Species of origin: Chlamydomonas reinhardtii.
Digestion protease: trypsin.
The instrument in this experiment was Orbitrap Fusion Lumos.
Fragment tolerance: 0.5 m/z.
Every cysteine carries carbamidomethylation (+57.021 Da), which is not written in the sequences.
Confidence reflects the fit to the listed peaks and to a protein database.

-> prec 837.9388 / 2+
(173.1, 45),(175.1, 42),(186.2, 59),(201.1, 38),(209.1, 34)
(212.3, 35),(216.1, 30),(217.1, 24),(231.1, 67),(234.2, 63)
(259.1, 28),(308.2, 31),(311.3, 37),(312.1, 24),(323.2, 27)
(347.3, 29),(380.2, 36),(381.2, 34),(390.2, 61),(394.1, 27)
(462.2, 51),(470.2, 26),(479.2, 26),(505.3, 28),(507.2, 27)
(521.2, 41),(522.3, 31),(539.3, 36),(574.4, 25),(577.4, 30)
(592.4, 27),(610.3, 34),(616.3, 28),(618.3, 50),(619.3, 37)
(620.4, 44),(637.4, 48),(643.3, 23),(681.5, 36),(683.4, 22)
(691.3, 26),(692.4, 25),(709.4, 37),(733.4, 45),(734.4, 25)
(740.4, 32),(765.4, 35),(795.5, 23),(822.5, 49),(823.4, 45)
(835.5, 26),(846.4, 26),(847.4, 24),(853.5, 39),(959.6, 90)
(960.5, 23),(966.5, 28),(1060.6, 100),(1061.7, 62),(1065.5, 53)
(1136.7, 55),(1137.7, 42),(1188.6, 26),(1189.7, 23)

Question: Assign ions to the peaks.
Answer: 234.2 is y(2), 347.3 is y(3), 462.2 is y(4), 577.4 is y(5), 740.4 is y(6), 853.5 is y(7), 966.5 is y(8), 1065.5 is y(9), 1136.7 is y(10), 637.4 is y(11)++, 539.3 is b(5), 610.3 is b(6), 709.4 is b(7), 822.5 is b(8), 835.5 is y(7)-H2O, 592.4 is b(6)-H2O, 691.3 is b(7)-H2O, 1137.7 is y(10) M+1

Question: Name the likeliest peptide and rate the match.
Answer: DTGKHAVIIYDDLSK - firm, 99%

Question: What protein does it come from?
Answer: ATP synthase subunit alpha (atpA, Q96550), residues 322 to 336.

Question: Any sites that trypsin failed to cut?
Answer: Count: 1. Location: after K4.

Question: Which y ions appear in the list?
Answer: y2, y3, y4, y5, y6, y7, y8, y9, y10 and y11.

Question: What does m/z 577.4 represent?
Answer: The m/z 577.4 peak is y(5), meaning the last 5 residues (DDLSK), charge 1+.